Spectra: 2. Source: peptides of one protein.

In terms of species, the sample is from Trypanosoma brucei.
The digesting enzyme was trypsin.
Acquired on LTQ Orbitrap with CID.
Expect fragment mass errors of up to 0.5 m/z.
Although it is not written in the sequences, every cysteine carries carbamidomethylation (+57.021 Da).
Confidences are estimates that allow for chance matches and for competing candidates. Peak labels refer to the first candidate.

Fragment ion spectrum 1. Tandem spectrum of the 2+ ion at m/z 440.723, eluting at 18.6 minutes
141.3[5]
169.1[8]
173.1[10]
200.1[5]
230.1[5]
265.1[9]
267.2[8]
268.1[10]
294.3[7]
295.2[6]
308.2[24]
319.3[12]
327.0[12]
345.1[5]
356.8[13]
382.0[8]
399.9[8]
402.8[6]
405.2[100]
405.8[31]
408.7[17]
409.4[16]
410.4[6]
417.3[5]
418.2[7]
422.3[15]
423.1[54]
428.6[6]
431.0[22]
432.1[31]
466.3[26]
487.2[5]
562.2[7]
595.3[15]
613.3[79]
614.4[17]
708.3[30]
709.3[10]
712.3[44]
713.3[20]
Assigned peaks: {"y(3) +GSR": 319.3, "y(4) +M[Oxidation]": 466.3, "y(5) +F": 613.3, "y(6) +V": 712.3, "y(6)^2": 356.8, "y(7)^2 +P": 405.2, "b(2) +AP": 169.1, "b(3) +V": 268.1, "b(5) +FM[Oxidation]": 562.2, "y(5)-18": 595.3, "a(2)": 141.3, "p-18^2": 432.1, "y(5) 13C": 614.4, "y(6) 13C": 713.3}
Shortlist:
- APVFM[Oxidation]GSR, 99%

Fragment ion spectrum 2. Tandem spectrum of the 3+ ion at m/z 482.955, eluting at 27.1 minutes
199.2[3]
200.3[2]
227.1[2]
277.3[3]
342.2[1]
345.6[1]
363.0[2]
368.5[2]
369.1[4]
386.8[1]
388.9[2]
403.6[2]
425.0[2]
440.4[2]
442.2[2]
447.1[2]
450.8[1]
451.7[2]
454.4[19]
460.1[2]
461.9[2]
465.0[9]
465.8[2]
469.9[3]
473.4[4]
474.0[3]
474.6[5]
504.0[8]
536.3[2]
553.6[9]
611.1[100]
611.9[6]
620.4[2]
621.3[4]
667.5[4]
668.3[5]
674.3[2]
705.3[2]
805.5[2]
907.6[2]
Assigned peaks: {"y(3) +HQR": 440.4, "y(4)^2 +I": 277.3, "y(7) +PKE": 907.6, "y(7)^2": 454.4, "y(8)^2 +V": 504.0, "y(10)^2 +DV": 611.1, "y(11)^2 +L": 667.5, "b(2) +LL": 227.1, "a(2)": 199.2, "y(9)^2 or y(4)": 553.6}
Shortlist:
- LLDVVPKEIHQR, 99%

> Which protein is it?
fructose-bisphosphatase (Tb09.211.0540, Q38EA4).

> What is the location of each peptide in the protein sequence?
LLDVVPKEIHQR (305-316), APVFMGSR (317-324).

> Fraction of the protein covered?
20 of 350 amino acid residues (6%).